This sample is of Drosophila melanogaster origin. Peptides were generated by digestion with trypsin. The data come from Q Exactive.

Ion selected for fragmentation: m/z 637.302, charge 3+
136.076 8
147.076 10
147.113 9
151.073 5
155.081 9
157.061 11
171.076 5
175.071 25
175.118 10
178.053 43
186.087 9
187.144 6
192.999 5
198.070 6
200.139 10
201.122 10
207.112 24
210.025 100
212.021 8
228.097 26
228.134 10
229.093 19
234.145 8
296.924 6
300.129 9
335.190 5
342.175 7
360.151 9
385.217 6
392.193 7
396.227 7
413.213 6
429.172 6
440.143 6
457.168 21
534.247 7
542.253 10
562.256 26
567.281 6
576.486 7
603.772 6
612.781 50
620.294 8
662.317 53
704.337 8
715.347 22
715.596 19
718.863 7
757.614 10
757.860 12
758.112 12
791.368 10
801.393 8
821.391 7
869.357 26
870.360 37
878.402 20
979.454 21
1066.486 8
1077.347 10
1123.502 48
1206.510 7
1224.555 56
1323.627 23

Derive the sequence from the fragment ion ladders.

The uncharged mass of the precursor at m/z 637.302 (3+) is 1908.884 Da.

Start at 19.018 (water plus a proton) and follow the y series from the C-terminus:
y1 147.113: +128.095 = K
y2 234.145: +87.032 = S
y3 335.190: +101.045 = T
y5 567.281: +232.091 = possibly M + T (order not shown)
y6 704.337: +137.056 = H
y7 791.368: +87.031 = S
y8 878.402: +87.034 = S
y9 979.454: +101.052 = T
y10 1066.486: +87.032 = S
y11 1123.502: +57.016 = G
y12 1224.555: +101.053 = T
y13 1323.627: +99.072 = V
Interval from the last y ion to the full peptide (MH+): 586.26 = a stretch of undetermined residues

b ions: N-terminus first, starting mass one proton (1.007):
b2 175.071: +174.064 = a gap consistent with S + S
b4 360.151: +185.080 = possibly A + N, or G + Q (order not shown)

Across the two ladders, b 360.151 to the complement of y 1323.627: 227.12 = possibly A + R, or L/I + N, or Q + V (order not shown)

Reading, N- to C-terminus: <gap 174.064><gap 185.080><gap 227.12>VTGSTSSH<gap 232.091>TSK (unresolved stretches are given as masses).

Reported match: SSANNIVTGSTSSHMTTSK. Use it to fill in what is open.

174.064: SS, 174.064 by calculation
185.080: AN, 185.080 by calculation
227.12: NI, 227.127 by calculation
232.091: MT, 232.088 by calculation
The whole peptide comes to 1908.885 Da, against 1908.884 measured.

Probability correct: 99%
Labelled peaks: 147.113 [y1] | 234.145 [y2] | 335.190 [y3] | 567.281 [y5] | 704.337 [y6] | 791.368 [y7] | 878.402 [y8] | 979.454 [y9] | 1066.486 [y10] | 1123.502 [y11] | 562.256 [y11^2] | 1224.555 [y12] | 612.781 [y12^2] | 1323.627 [y13] | 662.317 [y13^2] | 718.863 [y14^2] | 175.071 [b2] | 360.151 [b4] | 603.772 [y12-H2O^2] | 157.061 [b2-H2O] | 228.097 [b3-H2O] | 457.168 [b5-NH3] | 147.076 [a2] | 186.087 [int AN] | 200.139 [int NI-CO] | 201.122 [int VT] | 228.134 [int NI] | 229.093 [int NN] | 300.129 [int ANN] | 342.175 [int NNI] | 413.213 [int ANNI]